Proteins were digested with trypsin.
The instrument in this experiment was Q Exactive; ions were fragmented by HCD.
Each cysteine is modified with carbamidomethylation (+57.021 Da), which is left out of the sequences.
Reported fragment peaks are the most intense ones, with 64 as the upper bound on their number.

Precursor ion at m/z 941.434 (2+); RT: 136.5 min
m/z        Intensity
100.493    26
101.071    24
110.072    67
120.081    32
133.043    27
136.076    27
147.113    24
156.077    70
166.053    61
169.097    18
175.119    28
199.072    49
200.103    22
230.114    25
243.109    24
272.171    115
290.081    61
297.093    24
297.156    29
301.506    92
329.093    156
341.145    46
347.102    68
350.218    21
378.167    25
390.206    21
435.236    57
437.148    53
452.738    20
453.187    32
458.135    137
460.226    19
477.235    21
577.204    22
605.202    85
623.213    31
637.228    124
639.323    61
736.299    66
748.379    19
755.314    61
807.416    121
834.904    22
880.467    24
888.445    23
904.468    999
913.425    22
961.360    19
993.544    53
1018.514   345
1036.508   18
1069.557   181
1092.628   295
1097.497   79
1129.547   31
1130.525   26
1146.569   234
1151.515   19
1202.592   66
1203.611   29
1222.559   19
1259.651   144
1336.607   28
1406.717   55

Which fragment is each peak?
175.119 = y1 +R; 272.171 = y2 +P; 435.236 = y3 +Y; 639.323 = y5 +GF; 807.416 = y7 +PA; 904.468 = y8 +P; 452.738 = y8++; 1018.514 = y9 +N; 1146.569 = y10 +Q; 1259.651 = y11 +L; 1406.717 = y12 +F; 347.102 = b3 +EGC; 623.213 = b5 +EF; 736.299 = b6 +L; 1129.547 = y10-NH3; 329.093 = b3-H2O; 458.135 = b4-H2O; 605.202 = b5-H2O; 169.097 = internal PA; 243.109 = internal QN; 290.081 = internal CE; 437.148 = internal CEF; 101.071 = imm Q; 120.081 = imm F; 133.043 = imm C(cam); 136.076 = imm Y

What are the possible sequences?
1. EGCEFLQNPPAGFYPR | 99%

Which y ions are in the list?
y1, y2, y3, y5, y7, y8, y9, y10, y11 and y12.

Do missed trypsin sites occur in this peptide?
No missed cleavages.

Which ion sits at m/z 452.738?
m/z 452.738 is y8++: the last 8 residues (PPAGFYPR), charge 2+.